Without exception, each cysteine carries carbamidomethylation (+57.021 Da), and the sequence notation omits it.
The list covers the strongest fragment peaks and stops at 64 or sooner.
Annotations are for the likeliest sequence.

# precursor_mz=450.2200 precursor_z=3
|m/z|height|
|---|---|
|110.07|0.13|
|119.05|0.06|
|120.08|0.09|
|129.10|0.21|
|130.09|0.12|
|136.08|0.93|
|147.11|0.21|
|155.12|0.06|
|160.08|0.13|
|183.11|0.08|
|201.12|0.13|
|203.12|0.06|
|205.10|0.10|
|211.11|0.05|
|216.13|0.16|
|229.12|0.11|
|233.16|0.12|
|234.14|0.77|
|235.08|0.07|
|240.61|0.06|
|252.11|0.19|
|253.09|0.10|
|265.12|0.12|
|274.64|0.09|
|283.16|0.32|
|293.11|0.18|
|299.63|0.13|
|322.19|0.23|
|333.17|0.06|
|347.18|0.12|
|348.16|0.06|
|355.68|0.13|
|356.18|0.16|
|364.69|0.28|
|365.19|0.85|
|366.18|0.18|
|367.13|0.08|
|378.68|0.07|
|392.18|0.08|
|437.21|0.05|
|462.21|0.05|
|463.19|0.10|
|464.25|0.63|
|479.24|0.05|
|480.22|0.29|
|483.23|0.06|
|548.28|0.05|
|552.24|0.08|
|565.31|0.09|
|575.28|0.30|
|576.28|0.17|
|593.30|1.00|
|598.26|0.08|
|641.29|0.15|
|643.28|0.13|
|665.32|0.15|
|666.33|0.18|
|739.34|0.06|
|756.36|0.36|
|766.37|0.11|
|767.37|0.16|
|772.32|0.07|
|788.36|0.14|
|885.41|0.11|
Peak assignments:
m/z 147.11: y1 +K
m/z 234.14: y2 +S
m/z 365.19: y3 +M
m/z 464.25: y4 +V
m/z 229.12: b2 +LN[Deamidated]
m/z 480.22: b4 +HN
m/z 240.61: b4++
m/z 593.30: b5 +L
m/z 756.36: b6 +Y
m/z 378.68: b6++
m/z 885.41: b7 +E
m/z 129.10: y1-H2O
m/z 130.09: y1-NH3
m/z 216.13: y2-H2O
m/z 347.18: y3-H2O
m/z 211.11: b2-H2O
m/z 348.16: b3-H2O
m/z 462.21: b4-H2O
m/z 463.19: b4-NH3
m/z 576.28: b5-NH3
m/z 739.34: b6-NH3
m/z 201.12: a2
m/z 565.31: a5
m/z 252.11: HN internal
m/z 253.09: N[Deamidated]H internal
m/z 265.12: YE-CO internal
m/z 293.11: YE internal
m/z 367.13: N[Deamidated]HN internal
m/z 392.18: YEV internal
m/z 110.07: imm H
m/z 136.08: imm Y
Leading candidate: LN[Deamidated]HNLYEVMSK, probability 85%
Calculated mass: 1347.6493 Da
Error: -8.2 ppm
Bonds covered: 8 of 10
Protein's organism: Homo sapiens
Order taken from the database: L1-N2, H3-N4

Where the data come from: The sample comes from Homo sapiens. The digesting enzyme was trypsin. Spectra were acquired by HCD fragmentation.